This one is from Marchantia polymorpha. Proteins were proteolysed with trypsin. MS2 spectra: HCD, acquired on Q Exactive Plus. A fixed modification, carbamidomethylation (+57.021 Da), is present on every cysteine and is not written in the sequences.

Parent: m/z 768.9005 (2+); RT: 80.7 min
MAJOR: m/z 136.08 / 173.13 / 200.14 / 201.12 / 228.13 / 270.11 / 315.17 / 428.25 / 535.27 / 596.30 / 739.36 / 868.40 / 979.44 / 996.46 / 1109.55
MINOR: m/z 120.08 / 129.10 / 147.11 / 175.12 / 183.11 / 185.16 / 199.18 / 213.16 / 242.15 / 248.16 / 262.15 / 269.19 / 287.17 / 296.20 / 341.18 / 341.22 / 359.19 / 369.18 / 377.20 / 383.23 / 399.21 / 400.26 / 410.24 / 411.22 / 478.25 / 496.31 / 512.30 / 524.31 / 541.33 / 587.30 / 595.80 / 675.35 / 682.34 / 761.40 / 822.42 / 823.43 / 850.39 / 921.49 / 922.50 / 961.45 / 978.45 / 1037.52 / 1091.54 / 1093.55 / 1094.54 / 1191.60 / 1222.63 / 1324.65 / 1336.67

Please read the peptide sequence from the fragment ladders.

The uncharged mass of the precursor at m/z 768.9005 (2+) is 1535.786 Da.

y series from the C-terminal end, starting value H2O + H+ (19.018):
y1 147.11: +128.09 = K
y2 248.16: +101.05 = T
y3 377.20: +129.04 = E
y4 478.25: +101.05 = T
y5 535.27: +57.02 = G
y6 682.34: +147.07 = F
y7 739.36: +57.02 = G
y8 868.40: +129.04 = E
y9 996.46: +128.06 = Q
y10 1109.55: +113.09 = L/I
y11 1222.63: +113.08 = L/I
y12 1336.67: +114.04 = N
Last y ion to whole peptide (MH+): 200.12 = a mass that would fit L/I + S, or T + V

b series | from N-terminus | start H+ (1.007):
b2 201.12: +200.11 = a mass that would fit L/I + S, or T + V
b3 315.17: +114.05 = N
b4 428.25: +113.08 = L/I
b5 541.33: +113.08 = L/I

Partial sequence: <gap 200.11>NLLQEGFGTETK. Each L may be isoleucine.

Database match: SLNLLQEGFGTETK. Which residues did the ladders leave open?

200.11: SL, 200.116 by calculation
Calculated mass 1535.783 Da; observed 1535.786 Da.

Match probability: 0.99
Labelled peaks:
mz,ion
147.11,y1
248.16,y2
377.20,y3
478.25,y4
535.27,y5
682.34,y6
739.36,y7
868.40,y8
996.46,y9
1109.55,y10
1222.63,y11
1336.67,y12
201.12,b2
315.17,b3
428.25,b4
541.33,b5
129.10,y1-H2O
359.19,y3-H2O
850.39,y8-H2O
978.45,y9-H2O
979.44,y9-NH3
1091.54,y10-H2O
183.11,b2-H2O
410.24,b4-H2O
411.22,b4-NH3
524.31,b5-NH3
173.13,a2
287.17,a3
400.26,a4
200.14,int LN-CO
228.13,int LN
242.15,int LQ
341.22,int LNL
120.08,immonium F